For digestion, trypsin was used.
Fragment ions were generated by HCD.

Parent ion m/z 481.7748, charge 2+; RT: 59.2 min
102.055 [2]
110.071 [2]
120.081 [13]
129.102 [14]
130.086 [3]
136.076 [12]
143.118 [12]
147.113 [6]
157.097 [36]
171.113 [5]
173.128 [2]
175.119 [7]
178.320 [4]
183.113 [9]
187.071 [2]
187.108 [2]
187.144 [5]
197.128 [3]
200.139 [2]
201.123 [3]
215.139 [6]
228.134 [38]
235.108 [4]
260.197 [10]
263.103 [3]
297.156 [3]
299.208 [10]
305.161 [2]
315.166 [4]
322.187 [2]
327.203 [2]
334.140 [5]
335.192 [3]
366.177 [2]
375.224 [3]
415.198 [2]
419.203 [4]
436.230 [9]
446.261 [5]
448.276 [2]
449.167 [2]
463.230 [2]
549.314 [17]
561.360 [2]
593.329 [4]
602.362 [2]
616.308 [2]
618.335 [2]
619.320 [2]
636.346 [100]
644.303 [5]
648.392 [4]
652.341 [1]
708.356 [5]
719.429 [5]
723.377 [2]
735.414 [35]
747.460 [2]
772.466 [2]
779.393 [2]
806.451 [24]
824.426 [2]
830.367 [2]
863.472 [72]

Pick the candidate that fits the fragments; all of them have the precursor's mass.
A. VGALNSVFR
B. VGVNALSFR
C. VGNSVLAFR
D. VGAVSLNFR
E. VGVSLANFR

D

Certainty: firm, 99%
Annotation:
| m/z | ion |
|---|---|
| 120.081 | imm(F) |
| 129.102 | a2 |
| 143.118 | int(AV-CO) |
| 157.097 | b2 |
| 171.113 | int(AV) |
| 173.128 | int(SL-CO) |
| 175.119 | y1 |
| 183.113 | int(SL-H2O) |
| 187.108 | int(VS) |
| 200.139 | a3 |
| 201.123 | int(SL) |
| 228.134 | b3 |
| 297.156 | int(SLN-H2O) |
| 299.208 | a4 |
| 305.161 | y2-NH3 |
| 315.166 | int(SLN) |
| 322.187 | y2 |
| 327.203 | b4 |
| 419.203 | y3-NH3 |
| 436.230 | y3 |
| 549.314 | y4 |
| 618.335 | y5-H2O |
| 619.320 | y5-NH3 |
| 636.346 | y5 |
| 735.414 | y6 |
| 806.451 | y7 |
| 863.472 | y8 |